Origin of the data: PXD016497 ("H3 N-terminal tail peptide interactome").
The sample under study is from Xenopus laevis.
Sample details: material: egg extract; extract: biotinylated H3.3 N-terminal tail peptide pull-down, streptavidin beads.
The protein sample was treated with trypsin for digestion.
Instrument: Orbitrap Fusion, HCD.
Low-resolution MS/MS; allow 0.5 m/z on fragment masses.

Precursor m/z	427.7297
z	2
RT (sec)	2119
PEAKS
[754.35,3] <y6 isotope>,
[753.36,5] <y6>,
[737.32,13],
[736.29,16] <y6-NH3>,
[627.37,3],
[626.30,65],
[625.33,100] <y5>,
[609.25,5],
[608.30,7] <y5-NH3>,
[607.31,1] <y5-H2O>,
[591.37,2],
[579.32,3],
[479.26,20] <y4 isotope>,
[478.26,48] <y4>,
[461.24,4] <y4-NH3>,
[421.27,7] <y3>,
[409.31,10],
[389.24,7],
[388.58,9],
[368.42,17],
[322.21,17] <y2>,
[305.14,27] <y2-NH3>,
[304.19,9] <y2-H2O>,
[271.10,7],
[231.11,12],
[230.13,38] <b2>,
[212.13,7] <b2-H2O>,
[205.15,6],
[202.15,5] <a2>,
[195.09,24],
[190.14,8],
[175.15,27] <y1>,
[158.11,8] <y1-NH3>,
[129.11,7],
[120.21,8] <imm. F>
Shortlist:
1) TQFGVFR (prob. 99%)
Mods: none; Chemical formula: C40H59N11O10; Theoretical neutral mass: 853.4446 Da; Precursor mass error: +0.2 ppm; Explained intensity: 64%; Precursor neutral mass: 853.445 Da